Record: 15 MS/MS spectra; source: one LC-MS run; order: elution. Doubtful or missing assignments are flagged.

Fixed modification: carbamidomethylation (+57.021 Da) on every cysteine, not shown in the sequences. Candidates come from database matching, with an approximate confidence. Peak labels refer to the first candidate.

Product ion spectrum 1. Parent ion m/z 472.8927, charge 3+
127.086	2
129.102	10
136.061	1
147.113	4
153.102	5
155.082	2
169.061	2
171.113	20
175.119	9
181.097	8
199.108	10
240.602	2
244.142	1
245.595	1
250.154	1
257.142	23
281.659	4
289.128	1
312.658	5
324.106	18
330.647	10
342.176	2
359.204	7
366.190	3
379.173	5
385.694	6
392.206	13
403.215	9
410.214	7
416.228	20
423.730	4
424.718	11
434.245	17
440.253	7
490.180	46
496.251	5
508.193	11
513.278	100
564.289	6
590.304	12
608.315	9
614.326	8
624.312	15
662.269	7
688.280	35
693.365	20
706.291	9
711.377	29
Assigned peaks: y1 175.119 | y3 359.204 | y4 416.228 | y5 513.278 | y5^2 257.142 | y6 614.326 | y7 711.377 | b2 324.106 | b4 508.193 | b6 706.291 | y2-H2O 244.142 | y3-NH3 342.176 | y5-NH3 496.251 | y7-H2O 693.365 | b4-H3PO4 410.214 | b4-H2O 490.180 | b4-H2O^2 245.595 | b6-H3PO4 608.315 | b6-H2O 688.280 | internal-PG-CO 127.086 | internal-PG 155.082 | internal-PT-CO 171.113 | internal-PT-H2O 181.097 | internal-PT 199.108
Best match: RS[Phospho]PSPTPTPGPSR
Match probability: 75%
Lower-ranked matches: RSPS[Phospho]PTPTPGPSR (prob. 25%)
Localization is not certain.
Organism: Homo sapiens

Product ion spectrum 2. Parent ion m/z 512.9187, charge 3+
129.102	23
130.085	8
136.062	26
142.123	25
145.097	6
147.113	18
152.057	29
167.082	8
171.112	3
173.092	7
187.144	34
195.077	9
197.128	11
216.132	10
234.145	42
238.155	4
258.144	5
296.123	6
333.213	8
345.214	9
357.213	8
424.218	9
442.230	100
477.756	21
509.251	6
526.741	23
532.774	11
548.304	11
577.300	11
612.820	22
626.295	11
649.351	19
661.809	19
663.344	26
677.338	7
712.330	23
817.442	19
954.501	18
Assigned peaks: y1 147.113 | y2 234.145 | y3 333.213 | y6 548.304 | y7 649.351 | y10^2 526.741 | y12^2 626.295 | y13^2 661.809 | y14^2 712.330 | b4 357.213 | y1-H2O 129.102 | y1-NH3 130.085 | y2-H2O 216.132 | y9-H3PO4 817.442 | y10-H3PO4 954.501 | y10-H3PO4^2 477.756 | y12-H3PO4^2 577.300 | y13-H3PO4^2 612.820 | y14-H3PO4^2 663.344 | b2-H2O 197.128 | a2 187.144 | internal-TA-CO 145.097 | internal-AV 171.112 | internal-TA 173.092 | internal-VTG 258.144
Best match: ITAAQHS[Phospho]VTGSAVSK
Match probability: 98%
Chemical formula: C61H106N19O25P | Mass error: -0.1 ppm | Backbone bonds with an ion: 10 of 14 | Organism: Homo sapiens

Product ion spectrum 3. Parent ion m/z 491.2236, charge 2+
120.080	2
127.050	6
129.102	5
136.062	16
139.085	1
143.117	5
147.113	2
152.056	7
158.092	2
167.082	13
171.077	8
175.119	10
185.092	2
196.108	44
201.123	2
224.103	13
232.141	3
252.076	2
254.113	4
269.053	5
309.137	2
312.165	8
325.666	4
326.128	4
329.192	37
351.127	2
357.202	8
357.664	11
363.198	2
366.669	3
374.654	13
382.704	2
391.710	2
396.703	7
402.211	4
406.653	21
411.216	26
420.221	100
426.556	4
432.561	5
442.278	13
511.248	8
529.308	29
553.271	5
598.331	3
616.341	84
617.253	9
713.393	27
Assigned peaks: y1 175.119 | y2 232.141 | y3 329.192 | y4 442.278 | y5 529.308 | y6 616.341 | y7 713.393 | y7^2 357.202 | b2 269.053 | y1-NH3 158.092 | y3-NH3 312.165 | y6-H2O 598.331 | y8-H3PO4^2 391.710 | b2-H3PO4 171.077 | internal-PS-H2O 167.082 | internal-PS 185.092 | internal-SL 201.123
Best match: TS[Phospho]PSSLPGR
Match probability: 95%
Chemical formula: C37H65N12O17P | Mass error: -0.2 ppm | Backbone bonds with an ion: 7 of 8 | Organism: Homo sapiens

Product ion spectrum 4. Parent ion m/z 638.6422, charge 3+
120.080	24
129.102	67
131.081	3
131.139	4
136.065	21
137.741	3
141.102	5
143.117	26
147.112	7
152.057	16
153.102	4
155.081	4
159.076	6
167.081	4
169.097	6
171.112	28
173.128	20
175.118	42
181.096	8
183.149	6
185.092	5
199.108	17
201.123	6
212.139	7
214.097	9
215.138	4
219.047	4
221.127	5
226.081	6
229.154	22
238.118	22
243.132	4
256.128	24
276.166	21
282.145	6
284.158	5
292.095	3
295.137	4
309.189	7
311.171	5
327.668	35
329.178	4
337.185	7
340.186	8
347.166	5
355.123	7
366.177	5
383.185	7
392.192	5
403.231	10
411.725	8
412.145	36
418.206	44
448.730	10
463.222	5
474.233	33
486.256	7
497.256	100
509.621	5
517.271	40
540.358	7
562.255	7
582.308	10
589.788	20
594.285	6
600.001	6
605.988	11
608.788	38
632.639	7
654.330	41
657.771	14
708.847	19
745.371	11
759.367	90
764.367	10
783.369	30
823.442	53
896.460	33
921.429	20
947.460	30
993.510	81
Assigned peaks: y1 175.118 | y3 347.166 | y4 418.206 | y5 517.271 | y6 654.330 | y6^2 327.668 | y7 783.369 | y7^2 392.192 | y8 896.460 | y8^2 448.730 | y9 993.510 | y9^2 497.256 | y11^2 582.308 | y7-H2O^2 383.185 | y14-H2O^2 745.371 | b2-H3PO4 212.139 | b3-H3PO4 309.189 | precursor-H3PO4^3 605.988 | precursor-H2O^3 632.639 | internal-GL-CO 143.117 | internal-PS-H2O 167.081 | internal-GL 171.112 | internal-PS 185.092 | internal-LE-CO 215.138 | internal-LE 243.132 | internal-PLE 340.186 | internal-EHV 366.177
Best match: KT[Phospho]PSQEGLPLEHVAGDR
Match probability: 50%
Lower-ranked matches: KTPS[Phospho]QEGLPLEHVAGDR (prob. 50%)
Localization is not certain.
Organism: Homo sapiens

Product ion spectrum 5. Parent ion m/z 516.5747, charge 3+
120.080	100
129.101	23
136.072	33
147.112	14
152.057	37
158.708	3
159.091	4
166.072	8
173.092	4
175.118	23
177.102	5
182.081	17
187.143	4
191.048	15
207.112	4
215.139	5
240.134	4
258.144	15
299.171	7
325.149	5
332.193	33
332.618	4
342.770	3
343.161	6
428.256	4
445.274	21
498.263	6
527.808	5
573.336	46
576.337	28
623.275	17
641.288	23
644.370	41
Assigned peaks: y1 147.112 | y3 332.193 | y4 445.274 | y6 573.336 | y7 644.370 | b2 173.092 | y1-H2O 129.101 | y2-NH3 258.144 | y4-NH3 428.256 | b4-H2O 343.161 | internal-IGQ 299.171 | immonium F 120.080
Best match: ATSTATS[Phospho]GFAGAIGQK
Match probability: 30%
Lower-ranked matches: ATS[Phospho]TATSGFAGAIGQK (prob. 25%); ATSTAT[Phospho]SGFAGAIGQK (prob. 25%); ATST[Phospho]ATSGFAGAIGQK (prob. 10%)
Localization is not certain.
Organism: Homo sapiens

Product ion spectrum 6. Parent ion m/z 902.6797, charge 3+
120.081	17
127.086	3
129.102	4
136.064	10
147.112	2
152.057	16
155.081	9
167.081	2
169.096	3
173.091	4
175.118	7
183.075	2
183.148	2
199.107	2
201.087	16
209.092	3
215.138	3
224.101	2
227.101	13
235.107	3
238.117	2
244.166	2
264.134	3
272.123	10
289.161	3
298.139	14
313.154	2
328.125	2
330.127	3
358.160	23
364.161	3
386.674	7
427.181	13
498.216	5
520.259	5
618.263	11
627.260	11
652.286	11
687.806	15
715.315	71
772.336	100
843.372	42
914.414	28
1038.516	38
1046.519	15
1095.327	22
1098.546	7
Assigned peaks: y1 175.118 | y5 618.263 | y6 715.315 | y6^2 358.160 | y7 772.336 | y7^2 386.674 | y8 843.372 | y9 914.414 | b2 235.107 | b8 1095.327 | y4-H2O^2 272.123 | b3-H2O 364.161 | internal-GP-CO 127.086 | internal-GP 155.081 | internal-EA-CO 173.091 | internal-EA-H2O 183.075 | internal-PE-CO 199.107 | internal-EA 201.087 | internal-PE-H2O 209.092 | internal-PE 227.101 | internal-PEA 298.139 | internal-EAE 330.127 | internal-EPEA 427.181 | internal-PEAEA 498.216 | internal-PEAEAE 627.260 | immonium F 120.081
Best match: FSFCCS[Phospho]PEPEAEAEAAAGPGPCER
Match probability: 85%
Chemical formula: C109H161N30O43PS3 | Mass error: -2.2 ppm | Backbone bonds with an ion: 8 of 23 | Organism: Homo sapiens

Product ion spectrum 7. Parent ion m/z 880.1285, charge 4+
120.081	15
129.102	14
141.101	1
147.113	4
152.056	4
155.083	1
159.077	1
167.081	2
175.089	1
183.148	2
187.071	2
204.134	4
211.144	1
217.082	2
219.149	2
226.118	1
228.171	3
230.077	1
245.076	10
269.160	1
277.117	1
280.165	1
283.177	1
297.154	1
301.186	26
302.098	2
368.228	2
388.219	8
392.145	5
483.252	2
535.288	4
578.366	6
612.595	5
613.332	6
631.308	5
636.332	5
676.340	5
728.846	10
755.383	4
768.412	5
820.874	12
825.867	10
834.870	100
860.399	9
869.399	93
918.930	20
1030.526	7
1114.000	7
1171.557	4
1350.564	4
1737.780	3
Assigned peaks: y1 147.113 | y2 204.134 | y3 301.186 | y4 388.219 | y5 535.288 | y6 636.332 | y10 1171.557 | y13^2 728.846 | y16^3 612.595 | b2 228.171 | b6 676.340 | y1-H2O 129.102 | y3-H2O 283.177 | y15-H3PO4^2 820.874 | y16-H3PO4 1737.780 | y16-H3PO4^2 869.399 | y17-H3PO4^2 918.930 | b2-NH3 211.144 | b3-H2O^2 141.101 | b4-H3PO4 368.228 | b6-H3PO4 578.366 | b10-H3PO4^2 483.252 | internal-PG 155.083 | internal-GE-CO 159.077 | internal-GE 187.071 | internal-ED-CO 217.082 | internal-ND 230.077 | internal-ED 245.076 | internal-EF 277.117 | internal-DGE 302.098 | internal-DEF 392.145 | immonium F 120.081
Best match: VKAS[Phospho]PITNDGEDEFVPS[Phospho]DGLDKDEYTFSPGK
Match probability: 99%
Chemical formula: C147H223N35O61P2 | Mass error: -1.4 ppm | Backbone bonds with an ion: 11 of 30 | Organism: Homo sapiens

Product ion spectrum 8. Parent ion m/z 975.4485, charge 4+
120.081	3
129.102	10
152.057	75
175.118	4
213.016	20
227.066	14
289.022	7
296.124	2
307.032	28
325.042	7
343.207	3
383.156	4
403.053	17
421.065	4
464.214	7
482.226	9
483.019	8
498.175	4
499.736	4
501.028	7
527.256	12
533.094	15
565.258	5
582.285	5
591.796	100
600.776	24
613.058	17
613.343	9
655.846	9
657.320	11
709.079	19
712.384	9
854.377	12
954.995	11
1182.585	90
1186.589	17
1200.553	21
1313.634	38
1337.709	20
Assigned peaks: y1 175.118 | y3 343.207 | y12 1182.585 | y12^2 591.796 | y13^2 655.846 | y14^2 712.384 | b8^2 499.736 | b9^2 565.258 | b10 1200.553 | b10^2 600.776 | b11 1313.634 | b11^2 657.320 | y19-H3PO4^2 954.995 | immonium F 120.081
Best match: KHNLFEDNMALPSES[Phospho]VSS[Phospho]LTDLKPPTGSNQASPAR
Match probability: 20%
Lower-ranked matches: KHNLFEDNMALPS[Phospho]ESVSS[Phospho]LTDLKPPTGSNQASPAR (prob. 15%); KHNLFEDNMALPSES[Phospho]VS[Phospho]SLTDLKPPTGSNQASPAR (prob. 15%); KHNLFEDNMALPS[Phospho]ESVS[Phospho]SLTDLKPPTGSNQASPAR (prob. 15%)
Localization is not certain.

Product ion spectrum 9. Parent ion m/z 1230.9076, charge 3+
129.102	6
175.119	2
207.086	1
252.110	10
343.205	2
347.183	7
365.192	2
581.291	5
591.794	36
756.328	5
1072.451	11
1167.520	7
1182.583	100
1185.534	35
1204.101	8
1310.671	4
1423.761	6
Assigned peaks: y1 175.119 | y3 343.205 | y12 1182.583 | y12^2 591.794 | y13 1310.671 | y14 1423.761 | b2 252.110 | b3 365.192 | b6 756.328 | b9 1072.451 | b10 1185.534 | b3-H2O 347.183 | b10-H2O 1167.520
Best match: HNLFEDNMALPSES[Phospho]VSSLTDLKPPTGSNQASPAR
Match probability: 20%
Lower-ranked matches: HNLFEDNMALPSESVS[Phospho]SLTDLKPPTGSNQASPAR (prob. 20%); HNLFEDNMALPSESVSS[Phospho]LTDLKPPTGSNQASPAR (prob. 20%); HNLFEDNMALPS[Phospho]ESVSSLTDLKPPTGSNQASPAR (prob. 20%)
Localization is not certain.
Organism: Homo sapiens

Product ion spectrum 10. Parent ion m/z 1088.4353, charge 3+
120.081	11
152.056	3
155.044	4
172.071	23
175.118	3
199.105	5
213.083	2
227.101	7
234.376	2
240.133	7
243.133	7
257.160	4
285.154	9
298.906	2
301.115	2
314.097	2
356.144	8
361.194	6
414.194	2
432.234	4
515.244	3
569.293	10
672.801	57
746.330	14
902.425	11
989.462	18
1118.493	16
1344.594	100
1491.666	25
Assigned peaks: y1 175.118 | y2 361.194 | y3 432.234 | y4 569.293 | y7 902.425 | y8 989.462 | y9 1118.493 | y11 1344.594 | y11^2 672.801 | y12 1491.666 | y12^2 746.330 | b2 172.071 | b3 285.154 | b4 414.194 | b5 515.244 | b2-NH3 155.044 | a3 257.160 | internal-PE-CO 199.105 | internal-PE 227.101 | internal-IE 243.133 | internal-PEE 356.144 | immonium F 120.081
Best match: GNIETSS[Phospho]EDEDDTADLFPEESGFEHAWR
Match probability: 35%
Lower-ranked matches: GNIETS[Phospho]SEDEDDTADLFPEESGFEHAWR (prob. 35%); GNIETSSEDEDDT[Phospho]ADLFPEESGFEHAWR (prob. 15%)
Localization is not certain.
Organism: Homo sapiens

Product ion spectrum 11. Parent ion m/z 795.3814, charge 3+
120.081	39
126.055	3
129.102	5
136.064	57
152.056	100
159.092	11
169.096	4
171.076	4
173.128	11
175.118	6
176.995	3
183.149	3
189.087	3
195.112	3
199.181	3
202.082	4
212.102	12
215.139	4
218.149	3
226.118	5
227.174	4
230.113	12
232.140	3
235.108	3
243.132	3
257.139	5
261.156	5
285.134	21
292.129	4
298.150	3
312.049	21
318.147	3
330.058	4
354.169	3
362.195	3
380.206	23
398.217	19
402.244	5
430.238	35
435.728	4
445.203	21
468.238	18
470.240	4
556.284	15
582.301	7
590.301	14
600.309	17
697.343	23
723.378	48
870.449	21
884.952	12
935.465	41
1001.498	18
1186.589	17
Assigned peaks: y1 175.118 | y2 232.140 | y4 430.238 | b2 285.134 | b3 398.217 | b6 723.378 | b6^2 362.195 | b7 870.449 | b7^2 435.728 | b10 1186.589 | y6-H3PO4 600.309 | y10-H3PO4 1001.498 | b3-H2O 380.206 | b8-H2O^2 470.240 | a2 257.139 | immonium F 120.081
Best match: HFLPLDFSTQVNSSLTS[Phospho]PTGR
Match probability: 80%
Lower-ranked matches: HFLPLDFSTQVNSSLT[Phospho]SPTGR (prob. 15%)
Localization is not certain.
Organism: Homo sapiens

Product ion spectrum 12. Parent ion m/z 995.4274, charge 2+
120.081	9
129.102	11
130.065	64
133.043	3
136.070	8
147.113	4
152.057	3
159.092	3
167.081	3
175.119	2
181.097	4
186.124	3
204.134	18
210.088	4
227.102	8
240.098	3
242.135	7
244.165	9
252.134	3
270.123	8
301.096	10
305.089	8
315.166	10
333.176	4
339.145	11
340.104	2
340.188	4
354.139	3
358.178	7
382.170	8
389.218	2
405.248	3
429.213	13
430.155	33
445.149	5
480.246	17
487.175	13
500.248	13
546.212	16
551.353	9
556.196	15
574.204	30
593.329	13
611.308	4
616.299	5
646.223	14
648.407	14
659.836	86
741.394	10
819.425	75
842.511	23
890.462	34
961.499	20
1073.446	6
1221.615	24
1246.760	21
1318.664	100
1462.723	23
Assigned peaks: y1 147.113 | y2 204.134 | y3 333.176 | y4 480.246 | y5 593.329 | y7 819.425 | y8 890.462 | y9 961.499 | y11 1221.615 | y11^2 611.308 | y12 1318.664 | y12^2 659.836 | y14 1462.723 | y1-H2O 129.102 | y2-H2O 186.124 | y3-H2O 315.166 | b2-H3PO4 270.123 | b3-H3PO4 430.155 | b4-H3PO4 487.175 | b5-H3PO4 574.204 | b10-H3PO4 1073.446 | a2 340.104 | internal-PE 227.102 | internal-CGS 305.089 | internal-PEL 340.188 | internal-PPY 358.178 | internal-PPYA 429.213 | internal-PPYAA 500.248 | internal-PELFE 616.299 | immonium F 120.081 | immonium C(cam) 133.043 | immonium W 159.092
Best match: T[Phospho]WCGSPPYAAPELFEGK
Match probability: 99%
Chemical formula: C88H125N20O29PS | Mass error: +1.1 ppm | Backbone bonds with an ion: 11 of 16 | Organism: Homo sapiens

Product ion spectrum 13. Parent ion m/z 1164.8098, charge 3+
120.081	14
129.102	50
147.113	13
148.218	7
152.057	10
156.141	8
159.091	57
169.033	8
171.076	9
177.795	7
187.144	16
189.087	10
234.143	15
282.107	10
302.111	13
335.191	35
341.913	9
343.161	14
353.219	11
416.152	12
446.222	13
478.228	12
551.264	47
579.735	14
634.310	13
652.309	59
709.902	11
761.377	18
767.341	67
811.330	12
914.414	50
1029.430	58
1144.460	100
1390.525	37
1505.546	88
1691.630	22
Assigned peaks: y1 147.113 | y2 234.143 | y3 335.191 | y5 551.264 | y6 652.309 | y7 767.341 | y8 914.414 | y9 1029.430 | y10 1144.460 | y12 1390.525 | y13 1505.546 | y14 1691.630 | b10^2 579.735 | y1-H2O 129.102 | y4-H2O 446.222 | y6-H2O 634.310 | b3-H2O 353.219 | b7-H3PO4 761.377 | internal-ST-H2O 171.076 | internal-ST 189.087 | internal-DW 302.111 | internal-IND 343.161 | internal-NDW 416.152 | immonium F 120.081 | immonium W 159.091
Best match: KLEFSSS[Phospho]PDSLSTINDWDDMDDFDTSETSK
Match probability: 55%
Lower-ranked matches: KLEFS[Phospho]SSPDSLSTINDWDDMDDFDTSETSK (prob. 15%); KLEFSS[Phospho]SPDSLSTINDWDDMDDFDTSETSK (prob. 10%); KLEFSSSPDS[Phospho]LSTINDWDDMDDFDTSETSK (prob. 5%)
Localization is not certain.
Organism: Homo sapiens

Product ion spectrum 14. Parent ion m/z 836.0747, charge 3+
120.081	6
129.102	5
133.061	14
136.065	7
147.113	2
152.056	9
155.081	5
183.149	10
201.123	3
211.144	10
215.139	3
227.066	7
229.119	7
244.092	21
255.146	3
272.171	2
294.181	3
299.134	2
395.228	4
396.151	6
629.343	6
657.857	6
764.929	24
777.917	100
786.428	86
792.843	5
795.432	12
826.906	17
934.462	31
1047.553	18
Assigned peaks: y1 147.113 | y2 294.181 | y3 395.228 | y8 934.462 | y9 1047.553 | y11^2 629.343 | y12^2 657.857 | b2 244.092 | y1-H2O 129.102 | b2-NH3 227.066 | immonium F 120.081
Best match: DQST[Phospho]PIIEVEGPLLSDTHVTFK
Match probability: 70%
Lower-ranked matches: DQS[Phospho]TPIIEVEGPLLSDTHVTFK (prob. 20%)
Localization is not certain.
Organism: Homo sapiens

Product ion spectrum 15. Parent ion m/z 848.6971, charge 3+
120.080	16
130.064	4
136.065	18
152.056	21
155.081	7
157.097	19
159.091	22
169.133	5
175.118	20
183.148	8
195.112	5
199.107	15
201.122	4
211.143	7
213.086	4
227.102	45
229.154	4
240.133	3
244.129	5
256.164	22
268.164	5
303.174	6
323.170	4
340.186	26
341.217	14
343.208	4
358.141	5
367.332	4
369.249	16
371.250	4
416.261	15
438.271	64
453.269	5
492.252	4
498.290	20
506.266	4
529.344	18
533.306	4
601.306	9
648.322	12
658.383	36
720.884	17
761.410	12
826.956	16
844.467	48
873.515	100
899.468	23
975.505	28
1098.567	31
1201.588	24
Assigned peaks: y1 175.118 | y2 303.174 | y3 416.261 | y4 529.344 | y5 658.383 | y6 844.467 | y7 975.505 | y9 1201.588 | y9^2 601.306 | internal-PEM 358.141 | immonium W 159.091
Best match: GWTGQES[Phospho]LSDSDPEMWELLQR
Match probability: 35%
Lower-ranked matches: GWTGQESLSDS[Phospho]DPEMWELLQR (prob. 20%); GWTGQESLS[Phospho]DSDPEMWELLQR (prob. 20%); GWT[Phospho]GQESLSDSDPEMWELLQR (prob. 15%)
Localization is not certain.
Organism: Homo sapiens

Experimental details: The sample was obtained from Homo sapiens. Digestion of the proteins employed trypsin. Acquisition was done on Q Exactive Plus.